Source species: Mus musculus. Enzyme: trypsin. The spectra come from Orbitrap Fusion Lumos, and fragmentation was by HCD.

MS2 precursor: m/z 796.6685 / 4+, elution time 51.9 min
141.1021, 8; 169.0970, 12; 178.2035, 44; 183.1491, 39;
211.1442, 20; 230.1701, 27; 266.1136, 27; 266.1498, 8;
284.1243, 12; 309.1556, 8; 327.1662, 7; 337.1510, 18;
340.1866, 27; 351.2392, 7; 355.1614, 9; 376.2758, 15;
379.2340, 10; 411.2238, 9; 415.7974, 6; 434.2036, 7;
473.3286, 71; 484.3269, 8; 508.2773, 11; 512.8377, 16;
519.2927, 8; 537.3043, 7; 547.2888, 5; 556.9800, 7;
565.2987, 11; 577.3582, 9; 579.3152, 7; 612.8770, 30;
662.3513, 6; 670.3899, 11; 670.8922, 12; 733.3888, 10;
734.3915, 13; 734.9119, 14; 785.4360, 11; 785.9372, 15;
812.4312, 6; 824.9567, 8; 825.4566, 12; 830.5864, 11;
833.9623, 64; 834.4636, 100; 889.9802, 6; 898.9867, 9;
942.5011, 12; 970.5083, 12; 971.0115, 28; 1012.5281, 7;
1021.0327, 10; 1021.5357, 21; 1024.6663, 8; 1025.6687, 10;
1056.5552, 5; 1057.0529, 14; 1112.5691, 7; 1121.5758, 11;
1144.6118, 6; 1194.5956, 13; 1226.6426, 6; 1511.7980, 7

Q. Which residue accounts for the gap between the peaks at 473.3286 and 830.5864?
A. The peaks are 357.2578 apart, matching lysine (K) with a TMT 6/10/11-plex tag with residue mass 357.2579.

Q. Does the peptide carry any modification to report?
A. Modified: yes (a TMT 6/10/11-plex tag on K25 and a TMT 6/10/11-plex tag on K27).

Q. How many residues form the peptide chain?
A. The peptide has 27 residues.

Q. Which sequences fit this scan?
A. {"EGPAPIPAPLEATGSEPTEDAEGHK[+229.1629]PK[+229.1629]": "99%"}

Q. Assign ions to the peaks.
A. y1 376.28 | y2 473.33 | y3 830.59 | y3^2+ 415.80 | y4^2+ 484.33 | y5 1024.67 | y5^2+ 512.84 | y6^2+ 577.36 | y7^2+ 612.88 | y8^2+ 670.39 | y9^2+ 734.91 | y10^2+ 785.44 | y11^2+ 833.96 | y14^2+ 970.51 | y15^2+ 1021.03 | y16^2+ 1056.56 | b3 284.12 | b4 355.16 | b6 565.30 | b7 662.35 | b8 733.39 | y11-H2O^2+ 824.96 | y11-NH3^2+ 825.46 | y15-NH3^2+ 1012.53 | y17-NH3^2+ 1112.57 | b3-H2O 266.11 | b4-H2O 337.15 | b5-H2O 434.20 | b6-H2O 547.29 | b9-H2O 812.43 | b13-H2O 1226.64 | a4 327.17 | a6 537.30 | int(PA-CO) 141.10 | int(PA) 169.10 | int(PI-CO) 183.15 | int(PI) 211.14 | int(PAP) 266.15 | int(PLE) 340.19 | int(PAPI) 379.23 | int(APLE) 411.22 | int(PAPLE) 508.28 | int(PAPLEA) 579.32 | intact tag 230.17 | y8^2+ M+1 670.89 | y10^2+ M+1 785.94 | y11^2+ M+1 834.46 | y15^2+ M+1 1021.54 | y5 M+1 1025.67

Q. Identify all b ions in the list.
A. b3, b4, b6, b7 and b8.

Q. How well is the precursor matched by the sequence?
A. Calc. m/z 796.6698, error -1.6 ppm.

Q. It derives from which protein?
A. Na(+)/H(+) exchange regulatory cofactor NHE-RF3 (Pdzk1, Q9JIL4), residues 351 to 377.